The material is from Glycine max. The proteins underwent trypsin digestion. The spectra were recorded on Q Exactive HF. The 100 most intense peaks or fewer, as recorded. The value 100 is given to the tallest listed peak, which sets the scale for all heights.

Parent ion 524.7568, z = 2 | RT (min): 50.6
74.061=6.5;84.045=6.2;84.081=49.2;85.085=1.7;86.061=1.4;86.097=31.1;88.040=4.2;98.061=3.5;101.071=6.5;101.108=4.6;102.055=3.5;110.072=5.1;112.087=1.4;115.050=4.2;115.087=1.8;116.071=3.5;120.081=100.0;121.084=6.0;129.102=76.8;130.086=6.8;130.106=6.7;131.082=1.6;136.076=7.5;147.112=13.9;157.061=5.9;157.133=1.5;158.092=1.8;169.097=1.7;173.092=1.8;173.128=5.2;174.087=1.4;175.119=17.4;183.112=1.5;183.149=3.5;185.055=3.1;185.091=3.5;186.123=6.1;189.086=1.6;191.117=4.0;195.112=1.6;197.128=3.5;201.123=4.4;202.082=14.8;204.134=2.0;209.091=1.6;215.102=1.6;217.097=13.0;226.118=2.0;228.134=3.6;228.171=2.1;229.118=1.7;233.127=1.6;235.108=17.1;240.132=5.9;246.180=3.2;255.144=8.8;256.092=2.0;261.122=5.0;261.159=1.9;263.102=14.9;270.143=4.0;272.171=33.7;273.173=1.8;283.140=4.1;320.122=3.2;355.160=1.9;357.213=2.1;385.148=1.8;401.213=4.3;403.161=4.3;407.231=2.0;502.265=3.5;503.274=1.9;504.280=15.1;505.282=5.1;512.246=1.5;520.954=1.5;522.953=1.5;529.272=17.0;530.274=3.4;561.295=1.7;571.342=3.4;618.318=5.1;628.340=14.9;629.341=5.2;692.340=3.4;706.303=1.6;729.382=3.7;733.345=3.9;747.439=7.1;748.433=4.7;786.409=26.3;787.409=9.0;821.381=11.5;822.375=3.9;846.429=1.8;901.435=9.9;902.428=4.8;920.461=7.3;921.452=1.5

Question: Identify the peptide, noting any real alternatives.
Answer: FDGTVQEPR (99%)

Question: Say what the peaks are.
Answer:
immonium T 74.06
immonium E-H2O 84.05
immonium D 88.04
immonium Q 101.07
immonium E 102.06
immonium R-NH3 112.09
immonium F 120.08
immonium F isotope 121.08
y1-NH3 158.09
y1 175.12
a2 235.11
y2-NH3 255.14
b2 263.10
y2 272.17
y2 isotope 273.17
b3 320.12
internal QEP 355.16
y3 401.21
b4-H2O 403.16
y4-NH3 512.25
y4 529.27
y4 isotope 530.27
y5 628.34
y5 isotope 629.34
y6 729.38
y7 786.41
y7 isotope 787.41
y8 901.44

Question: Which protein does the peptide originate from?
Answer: Sulfurtransferase (LOC100796802, I1MJB3), residues 283 to 291; it is shared, with other genes numbering 1.